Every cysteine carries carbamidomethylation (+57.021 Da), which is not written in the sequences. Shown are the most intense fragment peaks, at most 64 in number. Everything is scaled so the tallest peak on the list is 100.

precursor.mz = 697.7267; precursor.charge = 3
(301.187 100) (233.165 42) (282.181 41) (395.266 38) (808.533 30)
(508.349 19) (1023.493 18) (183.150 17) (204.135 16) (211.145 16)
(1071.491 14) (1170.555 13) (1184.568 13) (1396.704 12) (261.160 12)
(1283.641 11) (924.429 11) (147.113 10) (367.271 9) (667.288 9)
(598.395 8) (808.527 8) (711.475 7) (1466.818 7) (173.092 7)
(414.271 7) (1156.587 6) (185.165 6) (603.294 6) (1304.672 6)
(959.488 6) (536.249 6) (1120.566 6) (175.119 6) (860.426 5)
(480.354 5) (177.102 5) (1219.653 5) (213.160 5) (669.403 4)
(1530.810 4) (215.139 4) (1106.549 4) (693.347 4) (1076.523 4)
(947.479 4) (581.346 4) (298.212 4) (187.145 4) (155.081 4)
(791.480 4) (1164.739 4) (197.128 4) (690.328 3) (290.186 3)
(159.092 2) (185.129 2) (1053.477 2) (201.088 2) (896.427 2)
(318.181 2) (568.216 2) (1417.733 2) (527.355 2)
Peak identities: y1 147.113, internal GP 155.081, internal PL-CO 183.150, internal LA 185.129, internal IV-CO 185.165, internal VP 197.128, y2 204.135, internal PL 211.145, internal IV 213.160, a2 233.165, b2 261.160, internal PLA 282.181, a3 290.186, internal LAL 298.212, y3 301.187, b3 318.181, internal PLAL 395.266, y4 414.271, internal PLALI 508.349, y5 527.355, b10^2+ 536.249, y6 598.395, y7 711.475, y8 808.527, b10-H2O 1053.477, b10 1071.491, a11 1156.587, y12 1164.739, b11 1184.568, b12-CH4SO 1219.653, b12 1283.641
Candidate: IFGPEM[Oxidation]HVSGIVPLALIPGK
Reliability: 0.99
Alternative assignments: none close
Modified residues: oxidation on M6
Formula: C98H159N23O25S
Cleavages seen: 13 of 19
Measured neutral mass: 2090.158 Da
Residues whose order the peaks leave open: I1-F2, P4-V8, S9-G10

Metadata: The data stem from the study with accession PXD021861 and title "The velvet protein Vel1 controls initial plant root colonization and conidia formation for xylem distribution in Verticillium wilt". The origin of the sample is Verticillium dahliae JR2. Enzymatic digestion was performed using trypsin. Instrument | Q Exactive HF. The peak lists were processed by MaxQuant, which moves fragments of known charge to their 1+ m/z.